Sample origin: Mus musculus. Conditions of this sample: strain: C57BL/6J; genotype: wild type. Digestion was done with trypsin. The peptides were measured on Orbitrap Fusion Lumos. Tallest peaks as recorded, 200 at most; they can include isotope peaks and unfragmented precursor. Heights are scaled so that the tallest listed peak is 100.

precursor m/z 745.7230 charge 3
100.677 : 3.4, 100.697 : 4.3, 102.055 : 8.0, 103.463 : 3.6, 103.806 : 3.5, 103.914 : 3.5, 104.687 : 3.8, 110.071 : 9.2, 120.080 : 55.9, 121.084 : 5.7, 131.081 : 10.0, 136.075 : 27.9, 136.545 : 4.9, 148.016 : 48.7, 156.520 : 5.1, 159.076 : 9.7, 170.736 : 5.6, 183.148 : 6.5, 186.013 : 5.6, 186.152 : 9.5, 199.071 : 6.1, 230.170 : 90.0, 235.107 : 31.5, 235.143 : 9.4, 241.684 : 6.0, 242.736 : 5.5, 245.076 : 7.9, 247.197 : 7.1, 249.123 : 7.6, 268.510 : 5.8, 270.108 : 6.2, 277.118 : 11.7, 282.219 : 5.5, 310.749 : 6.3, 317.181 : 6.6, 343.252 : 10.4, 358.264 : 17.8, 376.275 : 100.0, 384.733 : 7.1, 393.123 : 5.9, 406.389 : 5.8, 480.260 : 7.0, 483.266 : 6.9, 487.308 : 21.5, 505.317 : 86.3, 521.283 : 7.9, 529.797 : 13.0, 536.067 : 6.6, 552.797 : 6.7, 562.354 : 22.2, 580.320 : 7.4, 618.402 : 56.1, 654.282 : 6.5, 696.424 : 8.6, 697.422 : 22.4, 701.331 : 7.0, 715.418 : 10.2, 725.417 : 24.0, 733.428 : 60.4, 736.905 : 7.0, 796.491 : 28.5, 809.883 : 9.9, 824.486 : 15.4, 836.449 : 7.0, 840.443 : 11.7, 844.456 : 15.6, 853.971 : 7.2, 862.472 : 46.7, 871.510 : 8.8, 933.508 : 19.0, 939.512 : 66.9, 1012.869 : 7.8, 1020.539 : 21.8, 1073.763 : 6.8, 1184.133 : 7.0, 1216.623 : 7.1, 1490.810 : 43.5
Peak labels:
376.275 y1 +K[TMT6plex]
505.317 y2 +E
618.402 y3 +L
733.428 y4 +D
862.472 y5 +E
933.508 y6 +A
1020.539 y7 +S
562.354 b3 +K[TMT6plex]FG
725.417 b4 +Y
824.486 b5 +V
939.512 b6 +D
358.264 y1-H2O
487.308 y2-H2O
715.418 y4-H2O
844.456 y5-H2O
697.422 a4
796.491 a5
131.081 internal-SA-CO
159.076 internal-SA
245.076 internal-ED
249.123 internal-FE-CO
277.118 internal-FE
102.055 imm. E
120.080 imm. F
136.075 imm. Y
230.170 tag ion
121.084 imm. F M+1
Candidate: K[TMT6plex]FGYVDFESAEDLEK[TMT6plex] (prob. 95%)
PTMs: a TMT 6/10/11-plex tag on K1 and a TMT 6/10/11-plex tag on K15; Share of listed intensity explained: 66%; Backbone bonds with an ion: 11 of 14; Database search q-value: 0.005; Protein match: Nucleolin (Ncl, P09405); Species: Mus musculus; Observed mass: 2234.147 Da; Order taken from the database: K1-G3, F7-E8